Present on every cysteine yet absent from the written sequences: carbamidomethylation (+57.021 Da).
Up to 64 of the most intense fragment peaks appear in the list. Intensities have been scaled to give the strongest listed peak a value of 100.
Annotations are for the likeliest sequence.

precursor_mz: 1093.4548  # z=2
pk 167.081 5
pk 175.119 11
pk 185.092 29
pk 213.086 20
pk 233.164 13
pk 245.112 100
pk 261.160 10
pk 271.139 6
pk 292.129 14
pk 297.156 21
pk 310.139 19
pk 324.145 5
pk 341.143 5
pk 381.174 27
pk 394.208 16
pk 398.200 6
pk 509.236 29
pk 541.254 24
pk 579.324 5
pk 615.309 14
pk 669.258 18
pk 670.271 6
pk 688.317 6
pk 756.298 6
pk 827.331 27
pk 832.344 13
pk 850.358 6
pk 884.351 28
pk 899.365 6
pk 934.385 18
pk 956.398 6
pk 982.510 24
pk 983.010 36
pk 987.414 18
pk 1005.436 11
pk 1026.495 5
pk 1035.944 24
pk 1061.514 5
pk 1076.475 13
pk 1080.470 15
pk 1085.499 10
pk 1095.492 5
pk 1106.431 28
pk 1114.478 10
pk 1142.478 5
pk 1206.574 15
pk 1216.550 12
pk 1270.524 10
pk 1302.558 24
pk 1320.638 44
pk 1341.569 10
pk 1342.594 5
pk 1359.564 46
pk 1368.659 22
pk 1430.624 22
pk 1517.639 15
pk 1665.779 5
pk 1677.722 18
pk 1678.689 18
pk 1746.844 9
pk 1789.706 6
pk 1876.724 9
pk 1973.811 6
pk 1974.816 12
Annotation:
- y(4)+, 541.25
- y(5)+ +F, 688.32
- y(7)+ +DM, 934.39
- y(9)+ +GD, 1106.43
- y(11)+ +PV, 1302.56
- y(12)+ +G, 1359.56
- y(13)+ +A, 1430.62
- y(14)+ +S, 1517.64
- y(18)+, 1973.81
- y(18)++, 987.41
- y(19)++ +P, 1035.94
- b(2)+ +DP, 213.09
- b(3)+ +P, 310.14
- b(4)+ +A, 381.17
- b(5)+ +Q, 509.24
- b(6)+ +C, 669.26
- b(7)+ +S, 756.30
- b(8)+ +A, 827.33
- b(9)+ +G, 884.35
- b(11)+ +PV, 1080.47
- y(12)-H2O+, 1341.57
- b(3)-H2O+, 292.13
- a(2)+, 185.09
- int PAQ, 297.16
- int HW, 324.15
- int PPAQ, 394.21
- y(18)+ isotope, 1974.82
Top candidate: DPPAQCSAGPVGDDMFHWQA (almost certain, 99%)
Modifications: only the fixed ones
Theoretical neutral mass: 2184.8993 Da
Error: -2.0 ppm
Precursor neutral mass: 2184.895 Da
Residues whose order the peaks leave open: P10-V11, G12-D13, D14-M15, H17-A20

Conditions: In terms of species, the sample is from Homo sapiens. Tandem mass spectra were obtained by HCD.